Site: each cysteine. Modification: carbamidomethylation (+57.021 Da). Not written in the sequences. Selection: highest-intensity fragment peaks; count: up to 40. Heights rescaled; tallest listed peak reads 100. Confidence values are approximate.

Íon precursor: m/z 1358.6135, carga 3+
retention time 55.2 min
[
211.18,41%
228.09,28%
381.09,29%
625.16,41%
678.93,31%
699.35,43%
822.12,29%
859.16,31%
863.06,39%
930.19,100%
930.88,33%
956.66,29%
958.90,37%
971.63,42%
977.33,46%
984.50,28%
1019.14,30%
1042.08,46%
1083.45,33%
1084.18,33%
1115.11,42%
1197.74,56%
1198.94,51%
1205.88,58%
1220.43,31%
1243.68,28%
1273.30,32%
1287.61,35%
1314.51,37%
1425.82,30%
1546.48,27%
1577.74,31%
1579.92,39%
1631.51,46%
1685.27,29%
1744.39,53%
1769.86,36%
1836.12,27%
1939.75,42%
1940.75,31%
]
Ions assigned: 1197.74 [y10]; 1744.39 [y31++]; 1198.94 [y10 M+1]; 699.35 [b14++]; 625.16 [y5]; 1083.45 [y9]; 1425.82 [y12]; 956.66 [b19++]; 381.09 [b4-H2O]
Peptide: TSPLTSPTNCSHGGLSPSMLDYDTEN(deam)LNSEEIYSSLR
Confidence: very weak, 25%
Next best: TSPLTSPTNCSHGGLSPSMLDYDTENLN(deam)SEEIYSSLR - very weak, 15%; TSPLTSPTNCSHGGLSPSMLDYDTENLNSEEIYSSLR picked at isotope +1 - very weak, 15%

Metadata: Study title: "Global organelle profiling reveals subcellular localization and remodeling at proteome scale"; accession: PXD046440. The study's record names Homo sapiens and Human coronavirus OC43. The study maps the subcellular location of human proteins by immuno-capture of organelles and subcellular structures from HEK293 cells carrying CRISPR-introduced endogenous tags, followed by mass spectrometry. It also profiles how protein localization changes after infection with coronavirus OC43. A centrifugation-based nuclear/organelle/cytosol fractionation complements the immunoprecipitations. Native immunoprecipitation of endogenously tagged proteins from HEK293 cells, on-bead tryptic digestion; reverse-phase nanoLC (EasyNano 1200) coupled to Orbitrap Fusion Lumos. Recorded for this sample: strain: HEK293; material: cells. The digestion used trypsin. Run on Orbitrap Fusion Lumos, fragmented with HCD. Fragment masses are of low resolution, good to about 0.5 m/z.